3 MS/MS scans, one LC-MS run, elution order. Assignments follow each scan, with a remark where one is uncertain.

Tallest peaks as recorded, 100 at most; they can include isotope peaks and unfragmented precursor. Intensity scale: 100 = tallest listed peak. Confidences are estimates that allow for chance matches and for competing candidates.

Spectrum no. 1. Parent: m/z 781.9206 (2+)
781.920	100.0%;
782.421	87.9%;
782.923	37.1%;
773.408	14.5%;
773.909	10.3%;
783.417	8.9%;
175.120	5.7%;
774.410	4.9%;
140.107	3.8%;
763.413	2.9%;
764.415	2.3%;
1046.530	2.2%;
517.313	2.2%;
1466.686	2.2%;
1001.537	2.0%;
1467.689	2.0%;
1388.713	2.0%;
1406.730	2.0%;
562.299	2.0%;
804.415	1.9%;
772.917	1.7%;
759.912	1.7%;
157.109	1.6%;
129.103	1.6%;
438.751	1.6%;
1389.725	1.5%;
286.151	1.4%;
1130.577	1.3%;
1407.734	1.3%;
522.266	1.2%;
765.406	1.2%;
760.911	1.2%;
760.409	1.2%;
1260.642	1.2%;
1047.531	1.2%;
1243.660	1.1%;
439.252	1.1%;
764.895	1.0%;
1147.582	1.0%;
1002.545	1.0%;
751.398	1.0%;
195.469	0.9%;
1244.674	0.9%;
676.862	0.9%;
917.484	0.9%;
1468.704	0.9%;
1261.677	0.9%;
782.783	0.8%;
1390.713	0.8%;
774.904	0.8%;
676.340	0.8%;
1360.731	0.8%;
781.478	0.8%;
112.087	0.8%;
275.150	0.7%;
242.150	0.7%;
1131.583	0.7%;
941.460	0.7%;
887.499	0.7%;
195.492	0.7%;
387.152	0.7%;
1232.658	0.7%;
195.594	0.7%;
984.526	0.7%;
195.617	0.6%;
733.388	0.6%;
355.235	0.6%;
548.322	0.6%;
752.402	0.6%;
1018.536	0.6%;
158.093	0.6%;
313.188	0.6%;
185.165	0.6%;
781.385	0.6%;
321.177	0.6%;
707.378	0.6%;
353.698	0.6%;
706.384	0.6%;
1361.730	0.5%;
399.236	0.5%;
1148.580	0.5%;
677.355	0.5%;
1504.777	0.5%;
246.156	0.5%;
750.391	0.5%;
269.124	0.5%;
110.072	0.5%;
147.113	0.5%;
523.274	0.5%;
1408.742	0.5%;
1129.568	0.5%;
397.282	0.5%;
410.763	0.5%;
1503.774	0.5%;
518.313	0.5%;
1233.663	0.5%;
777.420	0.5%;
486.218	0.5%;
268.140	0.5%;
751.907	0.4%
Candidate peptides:
  RYLENGK[Propionyl]ETLQR: high, 90%
PTMs: propionylation on K7
Backbone bonds with an ion: 10 of 11
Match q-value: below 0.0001
Ions assigned: parent++ (781.920), parent++ M+1 (782.421), parent++ M+2 (782.923), parent-NH3++ (773.408), parent-NH3++ M+1 (773.909), y1+ (175.120), parent-NH3++ M+2 (774.410), b8+ (1046.530), y4+ (517.313), y8+ (1001.537), b11+ (1388.713), y11+ (1406.730), b4+ (562.299), parent-H2O++ (772.917), y1-H2O+ (157.109), b11+ M+1 (1389.725), y2-NH3+ (286.151), y9+ (1130.577), y11+ M+1 (1407.734), b10+ (1260.642), b8+ M+1 (1047.531), y10+ (1243.660), b9+ (1147.582), y8+ M+1 (1002.545), y10+ M+1 (1244.674), b7+ (917.484), b5+ (676.340), a11+ (1360.731), imm R-NH3 (112.087), internal GK[Propionyl] (242.150), y9+ M+1 (1131.583), y7+ (887.499), a10+ (1232.658), y8-NH3+ (984.526), a8+ (1018.536), y1-NH3+ (158.093), a11+ M+1 (1361.730), y3-NH3+ (399.236), b9+ M+1 (1148.580), y11+ M+2 (1408.742), b9-H2O+ (1129.568), y4+ M+1 (518.313), a10+ M+1 (1233.663)

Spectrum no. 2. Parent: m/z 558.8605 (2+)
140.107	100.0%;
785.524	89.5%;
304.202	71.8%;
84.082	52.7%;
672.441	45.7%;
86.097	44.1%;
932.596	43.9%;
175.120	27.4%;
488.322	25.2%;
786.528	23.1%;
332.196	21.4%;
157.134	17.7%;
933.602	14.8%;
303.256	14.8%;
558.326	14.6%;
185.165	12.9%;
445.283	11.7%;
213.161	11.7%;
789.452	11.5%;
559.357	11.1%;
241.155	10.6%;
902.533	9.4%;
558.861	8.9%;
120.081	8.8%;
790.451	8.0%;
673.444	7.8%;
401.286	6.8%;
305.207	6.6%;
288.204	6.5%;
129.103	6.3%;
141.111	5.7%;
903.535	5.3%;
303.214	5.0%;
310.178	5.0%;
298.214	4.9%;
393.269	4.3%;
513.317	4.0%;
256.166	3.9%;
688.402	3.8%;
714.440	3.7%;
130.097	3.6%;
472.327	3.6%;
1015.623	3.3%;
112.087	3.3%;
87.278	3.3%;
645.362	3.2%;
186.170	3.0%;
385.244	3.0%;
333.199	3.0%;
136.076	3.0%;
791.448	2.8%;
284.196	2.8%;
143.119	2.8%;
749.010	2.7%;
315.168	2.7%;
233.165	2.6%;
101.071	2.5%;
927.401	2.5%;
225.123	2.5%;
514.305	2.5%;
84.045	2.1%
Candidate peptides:
  K[Propionyl]FLK[Propionyl]SLIR: high, 90%
PTMs: propionylation on K1 and propionylation on K4
Backbone bonds with an ion: 7 of 7
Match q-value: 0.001
Organism: Homo sapiens
Ions assigned: y6+ (785.524), a2+ (304.202), y5+ (672.441), imm L/I (86.097), y7+ (932.596), y1+ (175.120), y4+ (488.322), y6+ M+1 (786.528), b2+ (332.196), a1+ (157.134), y7+ M+1 (933.602), b3+ (445.283), parent++ (558.861), imm F (120.081), y5+ M+1 (673.444), y3+ (401.286), a2+ M+1 (305.207), y2+ (288.204), internal LK[Propionyl] (298.214), y6++ (393.269), imm R-NH3 (112.087), internal LK[Propionyl]S (385.244), b2+ M+1 (333.199), b2-NH3+ (315.168)

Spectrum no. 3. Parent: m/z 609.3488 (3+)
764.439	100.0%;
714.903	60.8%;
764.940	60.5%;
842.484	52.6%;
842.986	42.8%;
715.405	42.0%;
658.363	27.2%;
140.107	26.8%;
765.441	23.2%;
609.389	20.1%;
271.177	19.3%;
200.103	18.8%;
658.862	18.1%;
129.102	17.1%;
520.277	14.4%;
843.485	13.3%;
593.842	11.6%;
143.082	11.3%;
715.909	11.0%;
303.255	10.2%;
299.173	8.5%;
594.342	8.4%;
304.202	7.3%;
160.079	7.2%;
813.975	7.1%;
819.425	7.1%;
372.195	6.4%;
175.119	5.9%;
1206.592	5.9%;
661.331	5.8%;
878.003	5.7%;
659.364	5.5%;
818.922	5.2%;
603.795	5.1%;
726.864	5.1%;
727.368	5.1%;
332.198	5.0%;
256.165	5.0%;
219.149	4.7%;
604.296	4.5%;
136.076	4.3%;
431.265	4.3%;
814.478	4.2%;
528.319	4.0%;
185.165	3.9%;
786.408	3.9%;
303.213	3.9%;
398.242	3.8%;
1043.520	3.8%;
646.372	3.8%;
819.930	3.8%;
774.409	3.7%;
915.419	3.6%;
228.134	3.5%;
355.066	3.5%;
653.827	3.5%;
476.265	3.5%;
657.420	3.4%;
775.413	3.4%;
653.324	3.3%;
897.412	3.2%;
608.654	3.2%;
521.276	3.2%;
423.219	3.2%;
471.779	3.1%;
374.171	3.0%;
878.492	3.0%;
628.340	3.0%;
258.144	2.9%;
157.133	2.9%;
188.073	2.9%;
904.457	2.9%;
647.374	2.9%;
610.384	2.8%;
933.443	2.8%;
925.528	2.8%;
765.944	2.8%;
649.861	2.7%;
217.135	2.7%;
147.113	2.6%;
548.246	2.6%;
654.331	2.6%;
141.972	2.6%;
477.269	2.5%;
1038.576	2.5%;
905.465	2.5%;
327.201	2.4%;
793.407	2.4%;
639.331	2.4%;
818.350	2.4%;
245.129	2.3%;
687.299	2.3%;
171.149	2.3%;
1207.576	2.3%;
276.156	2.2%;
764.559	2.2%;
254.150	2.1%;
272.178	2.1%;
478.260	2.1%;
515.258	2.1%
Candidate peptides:
  AAGVVLEMIREGK[Propionyl]IAGR: moderate, 80%
Ions assigned: y13++ (764.439), y12++ (714.903), y13++ M+1 (764.940), y15++ (842.484), y15++ M+1 (842.986), y12++ M+1 (715.405), y11++ (658.363), y13++ M+2 (765.441), a4+ (271.177), b3+ (200.103), y11++ M+1 (658.862), y15++ M+2 (843.485), y10++ (593.842), b2+ (143.082), y12++ M+2 (715.909), b4+ (299.173), y10++ M+1 (594.342), y14++ (813.975), y1+ (175.119), y16++ (878.003), y11++ M+2 (659.364), internal GVV (256.165), y14++ M+1 (814.478), y9++ (528.319), b5+ (398.242), internal AGV (228.134), y8++ (471.779), y8-NH3+ (925.528), y13++ M+3 (765.944), internal AGVV (327.201), a4+ M+1 (272.178)

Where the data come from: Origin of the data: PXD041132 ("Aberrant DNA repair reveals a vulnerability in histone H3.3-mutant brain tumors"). The specimen is from Homo sapiens. Sample conditions: strain: U2OS; material: cells (histone gel bands from total extract). Peptides were generated by digestion with trypsin. Fragmentation by HCD; spectra measured on Q Exactive HF.